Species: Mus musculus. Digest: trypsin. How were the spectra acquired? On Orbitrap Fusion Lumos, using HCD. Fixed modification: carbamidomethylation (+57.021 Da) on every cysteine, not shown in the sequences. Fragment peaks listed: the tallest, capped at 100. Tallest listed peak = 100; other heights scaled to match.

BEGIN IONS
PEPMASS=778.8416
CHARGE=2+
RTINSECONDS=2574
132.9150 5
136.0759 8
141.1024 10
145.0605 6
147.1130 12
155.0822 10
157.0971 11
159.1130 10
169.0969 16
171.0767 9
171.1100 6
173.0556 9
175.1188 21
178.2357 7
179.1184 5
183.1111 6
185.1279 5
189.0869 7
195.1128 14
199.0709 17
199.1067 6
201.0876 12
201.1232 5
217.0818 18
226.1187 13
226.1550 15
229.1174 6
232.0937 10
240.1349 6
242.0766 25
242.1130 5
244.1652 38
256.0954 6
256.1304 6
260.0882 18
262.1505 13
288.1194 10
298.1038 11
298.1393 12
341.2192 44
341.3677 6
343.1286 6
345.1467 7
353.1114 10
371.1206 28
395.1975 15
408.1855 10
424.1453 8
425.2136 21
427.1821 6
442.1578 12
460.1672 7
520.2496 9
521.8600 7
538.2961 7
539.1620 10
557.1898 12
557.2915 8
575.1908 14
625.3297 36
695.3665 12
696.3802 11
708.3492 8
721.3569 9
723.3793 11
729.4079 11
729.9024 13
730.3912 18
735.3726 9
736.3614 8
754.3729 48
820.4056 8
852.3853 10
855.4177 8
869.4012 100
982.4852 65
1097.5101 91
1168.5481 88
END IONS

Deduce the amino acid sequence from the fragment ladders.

Precursor at m/z 778.8416 and 2+, hence neutral mass 1555.669 Da.

The y series is read from the C-terminus and starts from water plus a proton (19.018):
y1 175.1188: +156.1010 = R
y2 262.1505: +87.0317 = S
y3 425.2136: +163.0631 = Y
y4 538.2961: +113.0825 = L/I
y5 625.3297: +87.0336 = S
y6 754.3729: +129.0432 = E
y7 869.4012: +115.0283 = D
y8 982.4852: +113.0840 = L/I
y9 1097.5101: +115.0249 = D
y10 1168.5481: +71.0380 = A
MH+ - last y ion: 388.13 = an open gap

The b series is read from the N-terminus and starts from a proton (1.007):
b2 173.0556: +172.0483 = possibly D + G (order not shown)
b3 260.0882: +87.0326 = S
b5 460.1672: +200.0790 = possibly A + E (order not shown)
b6 575.1908: +115.0236 = D

Given the precursor mass, the b ion at 260.0882 and the y ion at 1168.5481 break bonds that are 129.05 apart: E

Together the steps give [gap 172.0483]SEADLDESLYSR, with each open stretch written as its mass. L is written for L/I.

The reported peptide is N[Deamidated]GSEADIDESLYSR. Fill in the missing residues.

172.0483 Da is N[Deamidated]G, whose residues add up to 172.048.
Whole peptide: calculated 1555.664 Da, measured 1555.669.

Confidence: 99%
What each peak is:
175.1188,y(1)
262.1505,y(2)
425.2136,y(3)
538.2961,y(4)
625.3297,y(5)
754.3729,y(6)
869.4012,y(7)
982.4852,y(8)
1097.5101,y(9)
1168.5481,y(10)
173.0556,b(2)
260.0882,b(3)
460.1672,b(5)
575.1908,b(6)
408.1855,y(3)-17
736.3614,y(6)-18
242.0766,b(3)-18
371.1206,b(4)-18
442.1578,b(5)-18
145.0605,a(2)
232.0937,a(3)
183.1111,SL-18 internal
189.0869,SE-28 internal
199.0709,SE-18 internal
201.0876,EA internal
201.1232,SL internal
217.0818,SE internal
229.1174,DI internal
288.1194,SEA internal
136.0759,imm. Y